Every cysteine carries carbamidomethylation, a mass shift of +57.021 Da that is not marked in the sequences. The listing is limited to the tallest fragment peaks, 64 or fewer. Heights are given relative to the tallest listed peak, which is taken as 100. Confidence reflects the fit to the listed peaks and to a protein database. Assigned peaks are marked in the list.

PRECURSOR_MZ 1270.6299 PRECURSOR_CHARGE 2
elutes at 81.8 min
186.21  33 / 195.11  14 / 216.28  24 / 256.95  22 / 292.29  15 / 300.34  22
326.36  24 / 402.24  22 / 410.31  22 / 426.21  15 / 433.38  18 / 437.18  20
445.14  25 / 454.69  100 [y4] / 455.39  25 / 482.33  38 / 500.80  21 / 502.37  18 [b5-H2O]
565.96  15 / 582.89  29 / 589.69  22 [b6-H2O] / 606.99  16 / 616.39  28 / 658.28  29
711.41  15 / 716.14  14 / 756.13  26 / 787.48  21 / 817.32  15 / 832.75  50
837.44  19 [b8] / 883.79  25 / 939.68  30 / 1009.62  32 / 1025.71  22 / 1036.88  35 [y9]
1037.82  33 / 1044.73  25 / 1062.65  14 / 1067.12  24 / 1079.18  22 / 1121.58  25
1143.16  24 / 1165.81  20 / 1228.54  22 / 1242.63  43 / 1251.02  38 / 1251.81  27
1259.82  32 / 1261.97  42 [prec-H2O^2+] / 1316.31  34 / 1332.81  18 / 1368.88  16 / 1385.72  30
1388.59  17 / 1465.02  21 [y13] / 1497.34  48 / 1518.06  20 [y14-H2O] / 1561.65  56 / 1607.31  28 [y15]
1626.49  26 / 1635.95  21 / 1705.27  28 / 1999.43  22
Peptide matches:
* AYVEGSDDPAAALEDRDTPLPPLK, fairly confident
Theoretical neutral mass: 2539.2442 Da; Precursor mass error: +0.4 ppm; Matched intensity: 18%; Bonds covered: 5 of 23; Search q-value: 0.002; Protein: DNA topoisomerase 1 (topA, Q9RUL0); Taxon: Deinococcus radiodurans; Neutral mass: 2539.245 Da; Residues the ladder does not order: A1-D8, A12-D15, R16-L20, P21-K24

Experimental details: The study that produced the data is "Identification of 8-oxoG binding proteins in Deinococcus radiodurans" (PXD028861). Sample: Deinococcus radiodurans R1 = ATCC 13939 = DSM 20539. Sample conditions: strain: R1 (ATCC 13939); material: whole-cell lysate; genotype: wild type; treatment: 8-oxoG-modified RNA bait; medium: TGY; time: harvested at OD600 0.8; extract: RNA affinity pull-down eluate. Enzymatic digestion was performed using trypsin. Peptide fragmentation: HCD. Low-resolution MS/MS; allow 0.5 m/z on fragment masses.